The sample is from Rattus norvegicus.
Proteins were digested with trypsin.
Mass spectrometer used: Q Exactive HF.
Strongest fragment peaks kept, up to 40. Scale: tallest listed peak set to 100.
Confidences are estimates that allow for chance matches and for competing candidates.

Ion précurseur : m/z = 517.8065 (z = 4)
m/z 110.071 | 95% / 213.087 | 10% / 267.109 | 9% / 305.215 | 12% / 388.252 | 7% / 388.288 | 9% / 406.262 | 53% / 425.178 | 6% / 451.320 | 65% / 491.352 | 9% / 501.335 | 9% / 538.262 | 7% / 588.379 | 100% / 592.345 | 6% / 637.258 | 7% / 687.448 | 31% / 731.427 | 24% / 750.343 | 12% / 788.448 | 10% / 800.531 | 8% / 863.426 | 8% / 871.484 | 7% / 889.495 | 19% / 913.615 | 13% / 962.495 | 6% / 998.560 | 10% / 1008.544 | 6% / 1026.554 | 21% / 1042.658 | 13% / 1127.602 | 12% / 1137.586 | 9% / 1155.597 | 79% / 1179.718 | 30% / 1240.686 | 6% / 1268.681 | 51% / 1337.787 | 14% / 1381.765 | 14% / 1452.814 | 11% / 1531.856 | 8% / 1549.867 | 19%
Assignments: 451.320 [y1 +K[+304.2071]], 588.379 [y2 +H], 687.448 [y3 +V], 800.531 [y4 +I], 913.615 [y5 +L], 1042.658 [y6 +E], 1179.718 [y7 +H], 1337.787 [y9 +GT], 1452.814 [y10 +D], 1549.867 [y11 +P], 406.262 [b1 +[+304.2071]-T], 731.427 [b4 +LPD], 788.448 [b5 +G], 889.495 [b6 +T], 1026.554 [b7 +H], 1155.597 [b8 +E], 1268.681 [b9 +L], 1381.765 [b10 +I], 1531.856 [y11-H2O], 501.335 [b2-H2O], 871.484 [b6-H2O], 1008.544 [b7-H2O], 1137.586 [b8-H2O], 491.352 [a2], 998.560 [a7], 1127.602 [a8], 1240.686 [a9], 213.087 [PD internal], 267.109 [HE internal], 425.178 [GTHE internal], 637.258 [PDGTHE internal], 110.071 [imm(H)], 305.215 [whole tag]
Likeliest peptide: [+304.2071]-TLPDGTHELIVHK[+304.2071] - 99%
Error: -0.2 ppm
Intensity explained: 94%
From protein: Dedicator of cytokinesis protein 4 (Dock4, A0A8I5ZNR8)